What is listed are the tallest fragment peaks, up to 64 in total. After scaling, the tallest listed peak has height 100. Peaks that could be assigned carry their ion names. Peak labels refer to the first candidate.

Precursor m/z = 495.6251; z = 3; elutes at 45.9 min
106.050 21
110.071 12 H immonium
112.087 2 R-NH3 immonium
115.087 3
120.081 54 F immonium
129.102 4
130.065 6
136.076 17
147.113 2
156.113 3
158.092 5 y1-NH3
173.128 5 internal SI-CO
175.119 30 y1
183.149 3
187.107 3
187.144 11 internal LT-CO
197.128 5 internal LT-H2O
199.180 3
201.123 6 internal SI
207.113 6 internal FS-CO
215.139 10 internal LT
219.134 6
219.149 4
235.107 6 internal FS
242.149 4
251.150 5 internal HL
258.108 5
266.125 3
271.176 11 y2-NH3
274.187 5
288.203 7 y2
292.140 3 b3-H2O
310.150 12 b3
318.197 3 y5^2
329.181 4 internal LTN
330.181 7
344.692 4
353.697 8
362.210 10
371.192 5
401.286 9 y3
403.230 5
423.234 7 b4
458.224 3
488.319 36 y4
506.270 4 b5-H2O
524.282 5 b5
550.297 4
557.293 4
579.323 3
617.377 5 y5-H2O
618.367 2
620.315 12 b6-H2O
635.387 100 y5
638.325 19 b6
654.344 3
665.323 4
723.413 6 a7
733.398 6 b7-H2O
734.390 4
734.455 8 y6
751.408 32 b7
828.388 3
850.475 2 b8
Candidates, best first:
1. ATHLTNLVFSILR	almost certain, 99%
PTMs: none | Chemical formula: C68H113N19O18 | Precursor mass error: +1.6 ppm | Cleavages seen: 10 of 12 | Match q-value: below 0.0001 | Protein match: Pyrimidine/purine nucleotide 5'-monophosphate nucleosidase (VSAL_I0695, B6EGG4) | Taxon: Aliivibrio salmonicida | Residues the ladder does not order: A1-H3

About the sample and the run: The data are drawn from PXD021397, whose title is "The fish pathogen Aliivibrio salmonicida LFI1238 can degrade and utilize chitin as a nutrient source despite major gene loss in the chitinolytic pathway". Sample source (organism): Aliivibrio salmonicida LFI1238. Experimental condition: strain: LFI1238; medium: minimal medium with 1% beta-chitin as sole carbon source; time: mid-exponential phase. The peptides result from digestion with trypsin. Spectra were acquired by HCD fragmentation; the instrument was Q Exactive.